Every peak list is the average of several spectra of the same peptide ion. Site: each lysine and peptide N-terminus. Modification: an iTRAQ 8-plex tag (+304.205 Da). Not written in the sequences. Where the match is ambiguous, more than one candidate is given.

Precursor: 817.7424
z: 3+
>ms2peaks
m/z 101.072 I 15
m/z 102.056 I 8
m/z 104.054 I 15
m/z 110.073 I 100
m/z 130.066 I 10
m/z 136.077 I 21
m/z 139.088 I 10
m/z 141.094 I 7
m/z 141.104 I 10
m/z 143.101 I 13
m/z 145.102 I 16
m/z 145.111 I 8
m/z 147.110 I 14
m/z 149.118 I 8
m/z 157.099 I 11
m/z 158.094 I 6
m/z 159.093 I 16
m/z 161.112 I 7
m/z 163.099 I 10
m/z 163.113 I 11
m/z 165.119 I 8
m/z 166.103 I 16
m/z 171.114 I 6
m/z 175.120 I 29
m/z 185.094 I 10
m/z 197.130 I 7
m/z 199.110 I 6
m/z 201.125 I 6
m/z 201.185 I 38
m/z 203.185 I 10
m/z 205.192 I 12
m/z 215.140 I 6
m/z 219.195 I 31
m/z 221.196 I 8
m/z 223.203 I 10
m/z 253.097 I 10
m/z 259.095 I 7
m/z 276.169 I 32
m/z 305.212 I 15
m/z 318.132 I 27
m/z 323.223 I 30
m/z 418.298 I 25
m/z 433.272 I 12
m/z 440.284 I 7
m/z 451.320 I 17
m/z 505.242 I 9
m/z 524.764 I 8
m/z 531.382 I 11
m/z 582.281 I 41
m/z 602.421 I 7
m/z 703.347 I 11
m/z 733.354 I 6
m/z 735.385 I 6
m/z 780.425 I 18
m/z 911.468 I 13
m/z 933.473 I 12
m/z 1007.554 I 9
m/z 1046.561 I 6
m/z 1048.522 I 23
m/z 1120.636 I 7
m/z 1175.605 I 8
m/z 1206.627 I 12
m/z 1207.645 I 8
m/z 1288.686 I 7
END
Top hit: QFAEMHDIEITVIDNDTR (0.99)
Modified residues: only the fixed ones
Monoisotopic mass: 2450.2054 Da
Share of listed intensity explained: 43%
Bonds covered: 12 of 17
Species: Escherichia coli
Fragment matches:
Imm-Q	101.072
Imm-E	102.056
Imm-M	104.054
Imm-H	110.073
y1-NH3+	158.094
y1+	175.120
y2+	276.169
intact tag	305.212
b1+	433.272
y4+	505.242
b6++	524.764
b7++	582.281
b9++	703.347
y6+	733.354
b4+	780.425
b5+	911.468
y8+	933.473
y9+	1046.561
b6+	1048.522
y10+	1175.605
y11+	1288.686

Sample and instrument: The analysed material came from Escherichia coli. Fragmentation: HCD.